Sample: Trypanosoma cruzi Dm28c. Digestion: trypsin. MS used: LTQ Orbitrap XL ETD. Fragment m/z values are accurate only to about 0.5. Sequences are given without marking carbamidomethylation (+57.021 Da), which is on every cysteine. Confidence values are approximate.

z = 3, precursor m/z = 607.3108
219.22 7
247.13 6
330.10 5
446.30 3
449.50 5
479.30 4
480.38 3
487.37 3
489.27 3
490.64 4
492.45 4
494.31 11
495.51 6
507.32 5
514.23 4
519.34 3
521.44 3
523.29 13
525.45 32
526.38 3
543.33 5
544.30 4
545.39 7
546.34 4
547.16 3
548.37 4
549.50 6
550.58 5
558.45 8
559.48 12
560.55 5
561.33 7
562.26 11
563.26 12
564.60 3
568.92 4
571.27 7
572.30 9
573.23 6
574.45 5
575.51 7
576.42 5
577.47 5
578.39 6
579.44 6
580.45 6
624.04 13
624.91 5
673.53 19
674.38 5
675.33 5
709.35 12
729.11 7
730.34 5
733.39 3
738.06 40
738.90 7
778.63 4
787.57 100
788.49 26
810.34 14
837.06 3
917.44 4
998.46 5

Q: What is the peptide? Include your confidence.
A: FVVEVEKEREEEAAR
Conf.: 0.99

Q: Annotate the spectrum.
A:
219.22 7 a2+
247.13 6 b2+
330.10 5 ?
446.30 3 y4+
449.50 5 ?
479.30 4 ?
480.38 3 ?
487.37 3 ?
489.27 3 ?
490.64 4 ?
492.45 4 ?
494.31 11 ?
495.51 6 ?
507.32 5 ?
514.23 4 ?
519.34 3 ?
521.44 3 ?
523.29 13 ?
525.45 32 y13+++
526.38 3 ?
543.33 5 ?
544.30 4 ?
545.39 7 ?
546.34 4 ?
547.16 3 ?
548.37 4 ?
549.50 6 ?
550.58 5 ?
558.45 8 ?
559.48 12 y9++
560.55 5 ?
561.33 7 ?
562.26 11 ?
563.26 12 ?
564.60 3 ?
568.92 4 ?
571.27 7 ?
572.30 9 ?
573.23 6 ?
574.45 5 ?
575.51 7 ?
576.42 5 ?
577.47 5 ?
578.39 6 ?
579.44 6 ?
580.45 6 ?
624.04 13 y10++
624.91 5 ?
673.53 19 y11++
674.38 5 ?
675.33 5 ?
709.35 12 ?
729.11 7 ?
730.34 5 ?
733.39 3 ?
738.06 40 y12++
738.90 7 ?
778.63 4 ?
787.57 100 y13++
788.49 26 ?
810.34 14 ?
837.06 3 y14++
917.44 4 ?
998.46 5 ?

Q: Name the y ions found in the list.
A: y4, y9, y10, y11, y12, y13 and y14.

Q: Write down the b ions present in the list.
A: b2.